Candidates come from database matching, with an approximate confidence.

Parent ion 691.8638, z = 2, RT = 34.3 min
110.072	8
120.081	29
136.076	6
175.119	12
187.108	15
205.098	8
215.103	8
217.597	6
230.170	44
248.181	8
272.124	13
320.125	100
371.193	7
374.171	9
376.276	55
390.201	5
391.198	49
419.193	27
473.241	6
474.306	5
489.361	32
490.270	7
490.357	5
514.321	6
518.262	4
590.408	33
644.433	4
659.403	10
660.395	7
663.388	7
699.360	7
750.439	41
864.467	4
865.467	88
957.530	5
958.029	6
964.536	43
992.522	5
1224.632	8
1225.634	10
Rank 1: FGDVVDC[Carbamidomethyl]TLK[TMT6plex]
Reliability: 99%
Share of listed intensity explained: 80%
Cleavages seen: 8 of 9
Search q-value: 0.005
Measured neutral mass: 1381.713 Da
Order taken from the database: F1-G2
Peak annotations: 376.276 -> y1; 489.361 -> y2; 590.408 -> y3; 750.439 -> y4; 865.467 -> y5; 964.536 -> y6; 205.098 -> b2; 320.125 -> b3; 419.193 -> b4; 518.262 -> b5; 391.198 -> a4; 490.270 -> a5; 187.108 -> DV-CO internal; 215.103 -> DV internal; 272.124 -> GDV internal; 371.193 -> GDVV internal; 120.081 -> imm. F; 230.170 -> tag ion

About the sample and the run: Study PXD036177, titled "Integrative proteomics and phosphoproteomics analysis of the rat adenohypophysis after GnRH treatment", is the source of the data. The sample is from Rattus norvegicus. The enzyme used for digestion was trypsin. Recorded with HCD fragmentation (instrument: Q Exactive HF).